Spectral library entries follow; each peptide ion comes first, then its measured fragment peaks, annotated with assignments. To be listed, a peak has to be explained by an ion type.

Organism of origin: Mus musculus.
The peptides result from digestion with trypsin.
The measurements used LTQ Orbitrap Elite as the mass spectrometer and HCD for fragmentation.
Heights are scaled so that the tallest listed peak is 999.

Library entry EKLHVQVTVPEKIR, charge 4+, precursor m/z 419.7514
158.09	122	y1-17
175.12	677	y1
200.14	165	y3-17^2+
288.20	263	y2
321.70	841	y5^2+
415.25	412	p-18^4+
415.50	541	p-18^4+ isotope
416.30	506	y3
459.27	226	b8-18^2+
471.29	112	y8^2+
490.28	218	b4-18
545.34	355	y4
642.40	999	y5
842.51	121	y7
Estimated confidence: 99%

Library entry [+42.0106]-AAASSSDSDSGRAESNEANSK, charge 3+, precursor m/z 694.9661
129.10	144	y1-18
143.08	45	internal AA
147.11	39	y1
157.10	47	a2
159.08	39	internal AS
185.09	662	b2
228.13	49	a3
230.11	34	internal AAS
234.14	53	y2
256.13	322	b3
325.15	65	b4-18
343.16	76	b4
348.19	44	y3
412.18	48	b5-18
419.22	50	y4
625.29	171	y12^2+
726.32	196	y14^2+
749.34	55	y7
783.83	190	y15^2+
818.84	34	y16-17^2+
827.35	358	y16^2+
861.86	50	y17-18^2+
870.87	507	y17^2+
905.37	127	y18-18^2+
914.38	999	y18^2+
940.89	53	y19-18^2+
949.90	231	y19^2+
Estimated confidence: 99%

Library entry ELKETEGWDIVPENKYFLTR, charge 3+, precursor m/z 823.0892
136.08	34	immonium Y
159.09	83	immonium W
175.12	89	y1
197.13	36	internal VP
199.11	44	internal PE-28
201.12	48	internal DI-28
215.14	126	a2
227.10	48	internal PE
229.12	47	internal DI
359.13	80	internal GWD
469.24	62	internal PENK
471.26	52	y7^2+
482.26	60	b4-18
500.27	53	b4
536.32	89	y4
575.80	44	y9-17^2+
584.31	527	y9^2+
699.38	152	y5
712.35	52	b6-18
742.38	60	y18^3+
769.37	45	b7-18
817.08	116	p-18^3+
827.47	44	y6
933.98	38	y15^2+
941.52	105	y7
984.49	45	y16^2+
1049.02	77	y17^2+
1088.49	216	b9
1104.56	43	y18-17^2+
1150.59	65	y9-17
1167.61	999	y9
1183.57	55	b10-18
1184.55	38	b10-17
1201.58	70	b10
1266.68	120	y10
1282.62	39	b11-18
Estimated confidence: 99%

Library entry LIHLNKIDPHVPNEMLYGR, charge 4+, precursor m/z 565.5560
136.08	158	immonium Y
175.12	126	y1
199.18	330	a2
212.10	136	internal PN
227.18	84	b2
232.14	220	y2
235.12	349	internal PH
251.15	96	internal IH
254.65	57	y4^2+
334.19	131	internal PHV
341.15	249	internal PNE
364.23	259	b3
378.18	55	y3-17
395.20	961	y3
474.29	84	b8^2+
477.32	70	b4
490.24	265	y8^2+
497.95	64	b13^3+
508.29	999	y4
540.97	121	b14^3+
545.28	65	internal PHVPN
591.34	268	b10^2+
639.33	332	y5
640.88	338	b11^2+
656.83	157	y11^2+
674.33	130	internal PHVPNE
746.42	78	b13^2+
746.92	84	b13^2+ isotope
750.36	66	y6-18
768.37	134	y6
810.94	279	b14^2+
876.46	97	b15^2+
882.41	116	y7
947.56	298	b8
979.46	333	y8
1280.74	118	b11
Estimated confidence: 99%

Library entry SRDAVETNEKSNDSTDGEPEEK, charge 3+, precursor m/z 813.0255
129.10	492	y1-18
147.11	130	y1
227.10	75	internal EP
258.14	241	y2-18
276.16	330	y2
356.15	151	internal EPE
359.17	89	b3
484.24	87	y4-18
501.28	65	a5
502.25	999	y4
529.27	282	b5
600.28	106	b11-18^2+
609.29	167	b11^2+
657.80	77	b12-17^2+
658.31	337	b6
666.31	73	b12^2+
688.31	335	y6
715.31	63	b13-17^2+
718.31	110	y13^2+
723.83	272	b13^2+
759.36	223	b7
807.02	309	p-18^3+
807.35	515	p-17^3+
866.86	74	b16-17^2+
873.40	251	b8
875.38	311	b16^2+
890.38	67	y16^2+
904.39	154	y8
959.40	93	b18-18^2+
968.41	363	b18^2+
974.45	114	a9
991.42	312	y9
1002.45	509	b9
1081.46	118	b20^2+
1081.96	175	b20^2+ isotope
1106.45	128	y10
1130.53	112	b10
1220.49	176	y11
1289.51	66	y12-18
1307.52	400	y12
1435.62	55	y13
Estimated confidence: 99%

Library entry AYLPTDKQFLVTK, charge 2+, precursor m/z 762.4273
120.08	184	immonium F
129.10	518	y1-18
130.09	155	y1-17
136.08	547	immonium Y
147.11	409	y1
199.11	70	internal PT
207.11	755	a2
230.15	99	y2-18
235.11	999	b2
248.16	383	y2
261.16	54	internal FL
314.14	102	internal PTD
347.23	98	y3
348.19	74	b3
442.23	124	internal PTDK
540.31	61	y9^2+
570.29	59	internal PTDKQ
579.83	60	y10-18^2+
588.84	730	y10^2+
607.38	85	y5
645.38	178	y11^2+
717.35	109	internal PTDKQF
735.44	69	y6
863.53	113	y7
978.56	61	y8
1079.61	73	y9
1176.66	623	y10
Estimated confidence: 99%